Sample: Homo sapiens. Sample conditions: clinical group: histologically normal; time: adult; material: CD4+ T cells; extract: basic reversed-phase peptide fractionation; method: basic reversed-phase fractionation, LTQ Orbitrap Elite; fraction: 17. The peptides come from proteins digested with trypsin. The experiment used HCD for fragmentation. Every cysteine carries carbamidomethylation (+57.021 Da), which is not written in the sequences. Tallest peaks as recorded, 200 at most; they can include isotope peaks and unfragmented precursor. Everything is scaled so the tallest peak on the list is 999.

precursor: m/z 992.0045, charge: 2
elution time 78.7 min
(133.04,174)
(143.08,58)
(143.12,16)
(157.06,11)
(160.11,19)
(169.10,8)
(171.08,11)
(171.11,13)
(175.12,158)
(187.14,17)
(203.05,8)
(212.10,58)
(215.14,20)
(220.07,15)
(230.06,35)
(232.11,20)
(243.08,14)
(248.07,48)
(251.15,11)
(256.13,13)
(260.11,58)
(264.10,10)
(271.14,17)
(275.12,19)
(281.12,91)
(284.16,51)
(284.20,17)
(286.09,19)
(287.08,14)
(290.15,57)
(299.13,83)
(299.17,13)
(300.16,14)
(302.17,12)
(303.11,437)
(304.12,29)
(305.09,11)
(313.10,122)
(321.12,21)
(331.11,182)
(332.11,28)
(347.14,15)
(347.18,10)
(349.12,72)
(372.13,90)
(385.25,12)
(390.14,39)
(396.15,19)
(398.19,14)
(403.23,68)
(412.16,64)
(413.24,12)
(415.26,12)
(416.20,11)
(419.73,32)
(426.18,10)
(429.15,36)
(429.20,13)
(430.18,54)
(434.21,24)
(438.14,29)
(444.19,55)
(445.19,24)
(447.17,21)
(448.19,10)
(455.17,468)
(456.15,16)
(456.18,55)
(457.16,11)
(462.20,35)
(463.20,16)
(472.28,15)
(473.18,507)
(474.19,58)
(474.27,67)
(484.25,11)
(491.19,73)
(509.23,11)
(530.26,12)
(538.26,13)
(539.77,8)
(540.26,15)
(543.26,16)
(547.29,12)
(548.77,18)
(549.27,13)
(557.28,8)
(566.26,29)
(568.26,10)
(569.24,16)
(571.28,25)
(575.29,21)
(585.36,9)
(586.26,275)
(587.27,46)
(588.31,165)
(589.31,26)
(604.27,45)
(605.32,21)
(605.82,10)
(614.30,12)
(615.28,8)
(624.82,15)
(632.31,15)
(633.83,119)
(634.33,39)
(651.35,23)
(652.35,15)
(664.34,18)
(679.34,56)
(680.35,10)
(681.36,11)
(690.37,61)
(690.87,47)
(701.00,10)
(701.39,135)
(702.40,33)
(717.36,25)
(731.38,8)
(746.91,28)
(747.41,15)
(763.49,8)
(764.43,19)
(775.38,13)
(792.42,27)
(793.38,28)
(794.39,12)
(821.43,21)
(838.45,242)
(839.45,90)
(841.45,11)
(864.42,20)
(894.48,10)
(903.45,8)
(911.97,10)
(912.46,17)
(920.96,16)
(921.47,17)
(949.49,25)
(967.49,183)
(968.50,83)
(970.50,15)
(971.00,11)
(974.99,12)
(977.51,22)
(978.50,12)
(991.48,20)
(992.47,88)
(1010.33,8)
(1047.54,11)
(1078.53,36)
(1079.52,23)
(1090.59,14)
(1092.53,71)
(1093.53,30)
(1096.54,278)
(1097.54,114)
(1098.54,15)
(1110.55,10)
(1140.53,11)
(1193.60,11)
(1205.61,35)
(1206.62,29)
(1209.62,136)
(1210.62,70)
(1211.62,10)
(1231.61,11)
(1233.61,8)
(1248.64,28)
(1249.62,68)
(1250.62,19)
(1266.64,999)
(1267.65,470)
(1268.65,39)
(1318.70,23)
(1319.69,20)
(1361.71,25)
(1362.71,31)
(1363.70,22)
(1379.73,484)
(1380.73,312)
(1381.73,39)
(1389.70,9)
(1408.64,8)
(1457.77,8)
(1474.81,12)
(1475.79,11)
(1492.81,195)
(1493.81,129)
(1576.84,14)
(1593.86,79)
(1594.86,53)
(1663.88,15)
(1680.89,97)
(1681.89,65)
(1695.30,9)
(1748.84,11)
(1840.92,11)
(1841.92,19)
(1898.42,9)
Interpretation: [+43.0058]-VCSTLLGLEEHLNALDR (confidence 99%)
Modified residues: carbamylation on the N-terminus
Elemental formula: C83H139N25O29S
Calculated mass: 1981.9891 Da
Bonds covered: 16 of 16
Measured neutral mass: 1981.994 Da
Labelled peaks: immonium C(cam) at 133.04 | b1 at 143.08 | int. LG-CO at 143.12 | int. LG at 171.11 | y1 at 175.12 | int. TL-CO at 187.14 | int. TL at 215.14 | int. CS-CO at 220.07 | int. CS-H2O at 230.06 | int. CS at 248.07 | int. HL at 251.15 | a2 at 275.12 | int. STL-H2O at 284.16 | int. LLG at 284.20 | y2 at 290.15 | int. LNA at 299.17 | int. GLE at 300.16 | int. STL at 302.17 | b2 at 303.11 | b2+i at 304.12 | int. CST-H2O at 331.11 | int. CST-H2O+i at 332.11 | int. CST at 349.12 | b3-H2O at 372.13 | int. TLLG at 385.25 | b3 at 390.14 | int. EEH at 396.15 | y3 at 403.23 | int. LGLE at 413.24 | int. STLL at 415.26 | int. GLEE at 429.20 | int. CSTL at 462.20 | a4 at 463.20 | b4-H2O at 473.18 | b4-H2O+i at 474.19 | y4 at 474.27 | y8(2+) at 484.25 | b4 at 491.19 | int. LEEH at 509.23 | y9-H2O(2+) at 539.77 | y9-NH3(2+) at 540.26 | y9(2+) at 548.77 | y9(2+)+i at 549.27 | y5-NH3 at 571.28 | b5-H2O at 586.26 | b5-H2O+i at 587.27 | y5 at 588.31 | y5+i at 589.31 | b5 at 604.27 | y10(2+) at 605.32 | y10(2+)+i at 605.82 | y11-H2O(2+) at 624.82 | y11(2+) at 633.83 | y11(2+)+i at 634.33 | y12-H2O(2+) at 681.36 | y12(2+) at 690.37 | y12(2+)+i at 690.87 | y6 at 701.39 | y6+i at 702.40 | b6 at 717.36 | y13(2+) at 746.91 | y13(2+)+i at 747.41 | y7-NH3 at 821.43 | y7 at 838.45 | y7+i at 839.45 | y16-H2O(2+) at 911.97 | y16-NH3(2+) at 912.46 | y16(2+) at 920.96 | y16(2+)+i at 921.47 | y8-H2O at 949.49 | y8 at 967.49 | y8+i at 968.50 | y9-H2O at 1078.53 | y9-H2O+i at 1079.52 | y9 at 1096.54 | y9+i at 1097.54 | y9+2i at 1098.54 | y10 at 1209.62 | y10+i at 1210.62 | y10+2i at 1211.62 | y11-H2O at 1248.64 | y11-NH3 at 1249.62 | y11-NH3+i at 1250.62 | y11 at 1266.64 | y11+i at 1267.65 | y11+2i at 1268.65 | y12-H2O at 1361.71 | y12-NH3 at 1362.71 | y12-NH3+i at 1363.70 | y12 at 1379.73 | y12+i at 1380.73 | y12+2i at 1381.73 | y13-H2O at 1474.81 | y13-NH3 at 1475.79 | y13 at 1492.81 | y13+i at 1493.81 | y14-NH3 at 1576.84 | y14 at 1593.86 | y14+i at 1594.86 | y15-NH3 at 1663.88 | y15 at 1680.89 | y15+i at 1681.89 | y16 at 1840.92 | y16+i at 1841.92